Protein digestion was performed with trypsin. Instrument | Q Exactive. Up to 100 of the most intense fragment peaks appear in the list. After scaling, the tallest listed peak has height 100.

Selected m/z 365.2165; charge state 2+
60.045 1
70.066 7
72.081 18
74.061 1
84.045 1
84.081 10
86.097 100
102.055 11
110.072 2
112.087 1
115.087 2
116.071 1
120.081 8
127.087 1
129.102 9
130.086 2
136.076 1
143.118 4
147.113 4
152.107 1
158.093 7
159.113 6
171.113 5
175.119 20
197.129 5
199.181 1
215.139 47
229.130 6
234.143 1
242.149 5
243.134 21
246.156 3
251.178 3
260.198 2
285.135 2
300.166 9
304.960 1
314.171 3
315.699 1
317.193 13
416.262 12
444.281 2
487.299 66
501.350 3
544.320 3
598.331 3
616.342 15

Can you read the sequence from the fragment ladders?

Precursor (2+) at m/z 365.2165: neutral mass 728.418 Da.

y ions read from the C-terminal end; the starting point is water plus a proton (19.018):
y1 175.119: +156.101 = R
y2 246.156: +71.037 = A
y3 317.193: +71.037 = A
y4 416.262: +99.069 = V
y5 487.299: +71.037 = A
y6 616.342: +129.043 = E
Going from the last y ion to the whole peptide (MH+): 113.08 = L/I

Reading from the N-terminal end, the b series starts at a proton (1.007):
b2 243.134: +242.127 = a mass that would fit E + L/I, or K + N
b3 314.171: +71.037 = A

The peptide assignment is LEAVAAR, for which the calculated mass is 728.418 Da. The masses do not tell L from I, so that choice is not read from the ladders.

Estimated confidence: firm
Labelled peaks: Imm-L/I at 86.097, y5 at 487.299, a2 at 215.139, b2 at 243.134, y1 at 175.119, Imm-V at 72.081, y6 at 616.342, y3 at 317.193, y4 at 416.262, Imm-E at 102.055, y3-NH3 at 300.166, y1-NH3 at 158.093, y2-NH3 at 229.130, AV internal at 171.113, AVA internal at 242.149, AV-CO internal at 143.118, y2 at 246.156, b3 at 314.171, y6-H2O at 598.331, Imm-R-NH3 at 112.087, Imm-E-H2O at 84.045